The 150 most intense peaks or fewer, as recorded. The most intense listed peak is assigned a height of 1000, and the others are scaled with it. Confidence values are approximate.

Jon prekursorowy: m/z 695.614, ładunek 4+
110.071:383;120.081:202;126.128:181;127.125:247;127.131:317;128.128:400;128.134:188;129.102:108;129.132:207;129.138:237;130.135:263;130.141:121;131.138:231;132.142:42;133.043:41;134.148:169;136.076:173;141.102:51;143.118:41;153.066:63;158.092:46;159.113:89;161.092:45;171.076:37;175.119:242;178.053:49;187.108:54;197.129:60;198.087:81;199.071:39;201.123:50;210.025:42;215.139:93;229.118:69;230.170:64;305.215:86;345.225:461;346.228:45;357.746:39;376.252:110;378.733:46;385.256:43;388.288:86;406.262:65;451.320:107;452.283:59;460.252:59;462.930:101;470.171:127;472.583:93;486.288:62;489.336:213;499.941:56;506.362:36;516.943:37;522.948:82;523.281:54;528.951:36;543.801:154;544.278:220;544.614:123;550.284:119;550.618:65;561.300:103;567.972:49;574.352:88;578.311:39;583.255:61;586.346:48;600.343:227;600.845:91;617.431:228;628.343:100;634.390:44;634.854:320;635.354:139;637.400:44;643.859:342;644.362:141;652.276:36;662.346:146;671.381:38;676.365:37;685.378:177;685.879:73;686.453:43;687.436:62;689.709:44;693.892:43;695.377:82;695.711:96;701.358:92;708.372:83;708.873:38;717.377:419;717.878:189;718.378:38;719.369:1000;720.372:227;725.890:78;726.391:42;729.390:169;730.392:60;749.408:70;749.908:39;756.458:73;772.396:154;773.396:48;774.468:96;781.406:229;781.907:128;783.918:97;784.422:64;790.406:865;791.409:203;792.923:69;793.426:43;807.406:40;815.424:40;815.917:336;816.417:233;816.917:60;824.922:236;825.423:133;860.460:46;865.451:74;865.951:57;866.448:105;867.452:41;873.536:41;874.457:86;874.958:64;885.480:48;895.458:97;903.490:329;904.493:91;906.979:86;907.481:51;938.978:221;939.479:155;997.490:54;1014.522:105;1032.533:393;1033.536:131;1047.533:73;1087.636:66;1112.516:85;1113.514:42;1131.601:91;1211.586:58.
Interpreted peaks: y1 +R 175.119 | y3 +GI 345.225 | y4 +D 460.252 | y5 +T 561.300 | y6 +T 662.346 | y7 +G 719.369 | y8 +A 790.406 | y9 +I 903.490 | y10 +E 1032.533 | y11 +V 1131.601 | b3 +ALK(+304.21) 617.431 | b4++ +P 357.746 | b6++ +PC(+57.02) 486.288 | b7++ +D 543.801 | b8++ +L 600.343 | b9++ +S 643.859 | b10++ +M(+15.99) 717.377 | b11++ +Q 781.406 | b12++ +S 824.922 | b13++ +V 874.457 | b14++ +E 938.978 | y1-NH3 158.092 | y5-NH3 544.278 | y7-H2O 701.358 | y8-H2O 772.396 | y9-H2O 885.480 | y10-H2O 1014.522 | b9-H2O++ 634.854 | b10-H2O++ 708.372 | b12-H2O++ 815.917 | b13-H2O++ 865.451 | SV-CO internal 159.113 | SV internal 187.108 | LS internal 201.123 | DL internal 229.118 | PPC(+57.02)D internal 470.171 | PPC(+57.02)DL internal 583.255 | imm C(cam) 133.043 | cleaved tag 305.215 | tag reporter 126.128 | tag reporter 127.125 | tag reporter 127.131 | tag reporter 128.128 | tag reporter 128.134 | tag reporter 129.132 | tag reporter 129.138 | tag reporter 130.135 | tag reporter 130.141 | tag reporter 131.138 | tag reporter 132.142 | tag reporter 134.148 | y3 13C 346.228 | b8++ 13C 600.845 | b9-H2O++ 13C 635.354 | b9++ 13C 644.362 | b10-H2O++ 13C 708.873 | b10++ 13C 717.878 | b10++ 13C2 718.378 | y7 13C 720.372 | y8-H2O 13C 773.396 | b11++ 13C 781.907 | y8 13C 791.409 | b12-H2O++ 13C 816.417 | b12-H2O++ 13C2 816.917 | b12++ 13C 825.423 | b13-H2O++ 13C 865.951 | b13-H2O++ 13C2 866.448 | b13++ 13C 874.958 | y9 13C 904.493 | b14++ 13C 939.479 | y10 13C 1033.536
Suggested sequence: ALK(+304.21)PPC(+57.02)DLSM(+15.99)QSVEIAGTTDGIR
Posterior probability: 99%
Alternative assignments: none
Formula: C111[13C]7H200N30[15N]2O40S2 | Monoisotopic mass: 2778.4217 Da | Explained intensity: 69% | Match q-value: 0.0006 | Protein match: Long-chain-fatty-acid--CoA ligase 1 (Acsl1, P41216) | Protein positions: 50-72 | Observed mass: 2778.427 Da

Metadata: The study's record names Acyrthosiphon pisum and Mus musculus. Recorded for this sample: material: tissue membrane protein fraction (pooled TMT mix of six tissues); tmt channels: kidney, heart, brain, liver, brown adipose tissue, white adipose tissue (2 replicates each), tissue mixture; extract: SDC-ACE enriched de-palmitoylated peptides; method: TMTpro labelling, high pH RP fractionation, Orbitrap Exploris 480, HCD; fraction: high pH fraction 04. The enzyme used for digestion was trypsin. Fragmentation mode: HCD.